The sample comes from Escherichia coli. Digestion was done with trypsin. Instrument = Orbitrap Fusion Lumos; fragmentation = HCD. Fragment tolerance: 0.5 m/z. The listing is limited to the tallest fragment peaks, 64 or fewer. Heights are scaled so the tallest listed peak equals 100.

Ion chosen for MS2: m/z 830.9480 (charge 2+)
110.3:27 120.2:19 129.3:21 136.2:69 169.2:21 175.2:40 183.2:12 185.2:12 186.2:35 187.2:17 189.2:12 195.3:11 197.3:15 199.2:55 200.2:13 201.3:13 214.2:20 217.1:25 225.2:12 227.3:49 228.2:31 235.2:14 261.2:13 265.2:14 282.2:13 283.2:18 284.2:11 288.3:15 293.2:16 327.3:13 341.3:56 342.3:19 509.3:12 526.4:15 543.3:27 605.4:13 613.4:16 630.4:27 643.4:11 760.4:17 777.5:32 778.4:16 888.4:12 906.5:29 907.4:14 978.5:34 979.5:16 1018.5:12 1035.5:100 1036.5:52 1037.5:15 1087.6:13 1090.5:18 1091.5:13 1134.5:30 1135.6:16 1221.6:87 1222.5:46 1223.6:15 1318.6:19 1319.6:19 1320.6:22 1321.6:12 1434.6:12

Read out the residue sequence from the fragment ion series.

The precursor ion at m/z 830.9480 carries charge 2+, so its neutral mass is 1659.881 Da.

y ladder (C-terminus first), start = water + proton (19.018):
y1 175.2: +156.2 = R
y ion 543.3: +368.1 = a stretch of undetermined residues
y ion 630.4: +87.1 = S
y ion 777.5: +147.1 = F
y ion 906.5: +129.0 = E
y ion 1035.5: +129.0 = E
y ion 1134.5: +99.0 = V
y ion 1221.6: +87.1 = S
y ion 1320.6: +99.0 = V
y ion 1434.6: +114.0 = N
Between the last y ion and the whole peptide (MH+): 226.3 = tentatively E + P, or L/I + L/I, order unknown

The b-ion series, read from the N-terminus, with a start of 1.007 (one proton):
b2 227.3: +226.3 = tentatively E + P, or L/I + L/I, order unknown
b3 341.3: +114.0 = N

So far the sequence reads [226.3]NVSVEEFS[368.1]R, with masses in place of the unread parts.

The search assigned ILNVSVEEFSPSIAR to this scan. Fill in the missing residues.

- IL: calculated 226.168, observed 226.3
- PSIA: calculated 368.206, observed 368.1
Calculated mass 1659.883 Da; observed 1659.881 Da.

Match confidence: very strong, 99%
Explained peaks: 175.2 (y1), 543.3 (y5), 630.4 (y6), 777.5 (y7), 906.5 (y8), 1035.5 (y9), 1134.5 (y10), 1221.6 (y11), 1320.6 (y12), 1434.6 (y13), 227.3 (b2), 341.3 (b3), 526.4 (y5-NH3), 613.4 (y6-NH3), 760.4 (y7-NH3), 888.4 (y8-H2O), 1018.5 (y9-NH3), 199.2 (a2), 509.3 (b5-H2O or y9-H2O²⁺), 120.2 (imm F), 778.4 (y7+i), 907.4 (y8+i), 1036.5 (y9+i), 1135.6 (y10+i), 1222.5 (y11+i), 1321.6 (y12+i)